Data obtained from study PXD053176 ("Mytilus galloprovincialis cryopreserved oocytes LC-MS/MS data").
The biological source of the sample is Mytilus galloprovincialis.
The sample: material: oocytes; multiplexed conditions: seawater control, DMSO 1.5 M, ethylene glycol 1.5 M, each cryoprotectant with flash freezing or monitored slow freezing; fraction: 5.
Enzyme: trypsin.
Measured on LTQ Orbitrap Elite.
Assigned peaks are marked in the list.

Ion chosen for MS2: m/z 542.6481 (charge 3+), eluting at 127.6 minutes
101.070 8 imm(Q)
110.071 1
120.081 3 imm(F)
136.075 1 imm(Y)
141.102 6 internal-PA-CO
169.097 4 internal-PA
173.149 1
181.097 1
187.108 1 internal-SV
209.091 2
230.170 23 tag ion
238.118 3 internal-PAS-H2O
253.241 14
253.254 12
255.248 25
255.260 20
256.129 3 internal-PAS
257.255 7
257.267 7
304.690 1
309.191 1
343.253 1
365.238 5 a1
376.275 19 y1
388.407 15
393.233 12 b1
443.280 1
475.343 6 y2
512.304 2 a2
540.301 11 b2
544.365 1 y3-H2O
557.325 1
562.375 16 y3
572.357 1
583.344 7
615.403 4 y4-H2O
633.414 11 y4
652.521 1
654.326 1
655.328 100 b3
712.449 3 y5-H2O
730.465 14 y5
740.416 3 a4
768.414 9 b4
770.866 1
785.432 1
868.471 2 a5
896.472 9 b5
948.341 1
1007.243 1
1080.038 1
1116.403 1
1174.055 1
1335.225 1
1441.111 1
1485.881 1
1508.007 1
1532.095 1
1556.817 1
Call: [TMT6plex]-YFDIQPASVK[TMT6plex] - 99%
Modified residues: a TMT 6/10/11-plex tag on the N-terminus and a TMT 6/10/11-plex tag on K10
Formula: C71[13C]8H122N14[15N]2O20
Precursor error: -0.3 ppm
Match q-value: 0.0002
Neutral mass: 1624.922 Da
Residues the ladder does not order: none